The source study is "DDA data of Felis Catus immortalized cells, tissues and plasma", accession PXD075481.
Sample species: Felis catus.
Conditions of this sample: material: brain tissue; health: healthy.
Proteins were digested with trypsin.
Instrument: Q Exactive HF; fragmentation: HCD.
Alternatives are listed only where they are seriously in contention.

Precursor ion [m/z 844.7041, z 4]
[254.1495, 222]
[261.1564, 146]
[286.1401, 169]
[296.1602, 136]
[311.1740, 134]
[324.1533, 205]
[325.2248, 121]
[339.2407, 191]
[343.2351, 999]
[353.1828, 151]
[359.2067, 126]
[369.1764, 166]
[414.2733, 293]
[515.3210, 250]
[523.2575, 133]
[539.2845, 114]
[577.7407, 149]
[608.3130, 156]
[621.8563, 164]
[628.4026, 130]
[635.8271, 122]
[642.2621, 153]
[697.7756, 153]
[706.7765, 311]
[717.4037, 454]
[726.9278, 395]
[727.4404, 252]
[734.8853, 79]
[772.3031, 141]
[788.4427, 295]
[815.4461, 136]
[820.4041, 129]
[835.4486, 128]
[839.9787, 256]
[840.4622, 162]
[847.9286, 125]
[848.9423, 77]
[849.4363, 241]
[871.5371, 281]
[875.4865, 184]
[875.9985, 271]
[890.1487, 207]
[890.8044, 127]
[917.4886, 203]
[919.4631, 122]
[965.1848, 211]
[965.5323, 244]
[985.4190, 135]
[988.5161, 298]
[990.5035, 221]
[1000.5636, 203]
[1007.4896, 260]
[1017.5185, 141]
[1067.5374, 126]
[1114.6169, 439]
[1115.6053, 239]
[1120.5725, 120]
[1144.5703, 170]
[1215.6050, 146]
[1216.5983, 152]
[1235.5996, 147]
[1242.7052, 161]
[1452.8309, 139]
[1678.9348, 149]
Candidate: DLGPVGPAPVKDQDHVAPEPLKNEGSVITAPVK picked at isotope +1
Conf.: 0.85
Formula: C150H244N40O48
Intensity explained: 46%
Source protein: Microtubule associated protein 6 (MAP6, A0ABI7ZTN6)
Location: 508-540
Protein's organism: Felis catus
Interpreted peaks: 254.1495 = GPV internal; 286.1401 = b3; 311.1740 = GPVG internal; 324.1533 = PEP internal; 325.2248 = y3-H2O; 339.2407 = PLK internal; 343.2351 = y3; 414.2733 = y4; 515.3210 = y5; 539.2845 = b6; 621.8563 = y12^2+; 628.4026 = y6; 726.9278 = y14^2+; 839.9787 = y16^2+; 848.9423 = b17^2+; 849.4363 = b17^2+ isotope; 871.5371 = y9; 875.4865 = y17^2+; 890.1487 = y25^3+; 965.1848 = y28^3+; 1000.5636 = y10; 1114.6169 = y11; 1242.7052 = y12; 1452.8309 = y14; 1678.9348 = y16